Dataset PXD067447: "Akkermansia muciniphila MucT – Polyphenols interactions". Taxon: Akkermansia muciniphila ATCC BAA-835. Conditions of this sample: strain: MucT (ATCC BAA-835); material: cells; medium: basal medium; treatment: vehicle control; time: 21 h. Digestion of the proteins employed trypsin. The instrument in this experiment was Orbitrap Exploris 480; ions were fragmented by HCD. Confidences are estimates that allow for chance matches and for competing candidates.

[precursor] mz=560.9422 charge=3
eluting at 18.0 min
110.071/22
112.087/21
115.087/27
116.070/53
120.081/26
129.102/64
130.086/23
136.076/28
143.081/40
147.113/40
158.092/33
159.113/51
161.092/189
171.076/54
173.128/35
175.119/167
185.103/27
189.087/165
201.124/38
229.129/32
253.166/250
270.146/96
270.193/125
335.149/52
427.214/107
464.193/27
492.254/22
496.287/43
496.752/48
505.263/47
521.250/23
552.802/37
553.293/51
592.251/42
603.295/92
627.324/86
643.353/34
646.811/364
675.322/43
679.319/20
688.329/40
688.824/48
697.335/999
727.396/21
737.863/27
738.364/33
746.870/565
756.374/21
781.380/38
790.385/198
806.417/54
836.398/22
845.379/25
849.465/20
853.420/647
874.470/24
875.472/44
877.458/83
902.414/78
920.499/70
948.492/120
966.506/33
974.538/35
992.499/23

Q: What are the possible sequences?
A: TSVTSFRGPGVQEGCR
Confidence in the match: confident, 99%
Competing matches: n/a

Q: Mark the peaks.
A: 175.119 y1 +R | 335.149 y3 +GC | 464.193 y4 +E | 592.251 y5 +Q | 902.414 y9 | 603.295 y11^2 +FR | 646.811 y12^2 +S | 697.335 y13^2 +T | 746.870 y14^2 +V | 790.385 y15^2 +S | 189.087 b2 +TS | 158.092 y1-NH3 | 521.250 y10-NH3^2 | 688.329 y13-H2O^2 | 688.824 y13-NH3^2 | 737.863 y14-H2O^2 | 781.380 y15-H2O^2 | 171.076 b2-H2O | 270.146 b3-H2O | 161.092 a2 | 173.128 internal VT-CO | 201.124 internal VT | 492.254 internal TSFR | 112.087 R-NH3 immonium | 120.081 F immonium | 738.364 y14-H2O^2 iso1
Looks chimeric with: IRPEFYAAR, charge 2, m/z 561.81; its peaks: 270.193 b2 | 496.287 b4 | 627.324 y5 | 643.353 b5 | 806.417 b6 | 853.420 y7 | 877.458 b7 | 948.492 b8